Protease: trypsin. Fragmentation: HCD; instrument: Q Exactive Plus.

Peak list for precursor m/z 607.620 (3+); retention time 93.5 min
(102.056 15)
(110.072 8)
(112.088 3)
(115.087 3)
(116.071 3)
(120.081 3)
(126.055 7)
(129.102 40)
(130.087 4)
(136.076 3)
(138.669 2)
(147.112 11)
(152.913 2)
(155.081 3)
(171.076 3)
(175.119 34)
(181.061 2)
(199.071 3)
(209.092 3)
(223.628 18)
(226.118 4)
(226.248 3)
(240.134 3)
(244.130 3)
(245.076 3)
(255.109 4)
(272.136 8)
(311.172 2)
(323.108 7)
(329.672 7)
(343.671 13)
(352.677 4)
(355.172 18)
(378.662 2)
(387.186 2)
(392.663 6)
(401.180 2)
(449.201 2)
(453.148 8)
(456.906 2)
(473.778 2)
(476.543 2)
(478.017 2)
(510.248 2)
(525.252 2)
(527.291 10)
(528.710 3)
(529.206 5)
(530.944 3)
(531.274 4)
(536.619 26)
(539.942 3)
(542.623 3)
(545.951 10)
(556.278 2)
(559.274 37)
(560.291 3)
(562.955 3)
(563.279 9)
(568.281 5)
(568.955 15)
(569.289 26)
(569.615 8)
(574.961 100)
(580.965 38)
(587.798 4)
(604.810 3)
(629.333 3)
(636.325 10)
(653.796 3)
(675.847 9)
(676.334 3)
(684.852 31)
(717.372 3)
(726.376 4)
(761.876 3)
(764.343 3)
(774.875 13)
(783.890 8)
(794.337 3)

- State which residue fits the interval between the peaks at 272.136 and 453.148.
  For a gap of 181.012, the match is threonine (T) with phosphorylation, with residue mass 181.014.

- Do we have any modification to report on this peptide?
  Yes - phosphorylation on T3.

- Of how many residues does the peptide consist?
  Residues: 14.

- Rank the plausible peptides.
  - DRT[+79.9663]PPHLLYSDRDR: firm, 99%

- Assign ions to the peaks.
  175.119 (y1+) | 223.628 (y3++) | 587.798 (y9++) | 636.325 (y10++) | 684.852 (y11++) | 456.906 (y11+++) | 272.136 (b2+) | 453.148 (b3+) | 392.663 (b6++) | 449.201 (b7++) | 794.337 (y6-NH3+) | 675.847 (y11-H2O++) | 676.334 (y11-NH3++) | 726.376 (y12-H3PO4++) | 255.109 (b2-NH3+) | 355.172 (b3-H3PO4+) | 343.671 (b6-H3PO4++) | 717.372 (b12-H3PO4++) | 774.875 (b13-H3PO4++) | 574.961 (prec-H3PO4+++) | 110.072 (imm H) | 112.088 (imm R-NH3) | 136.076 (imm Y)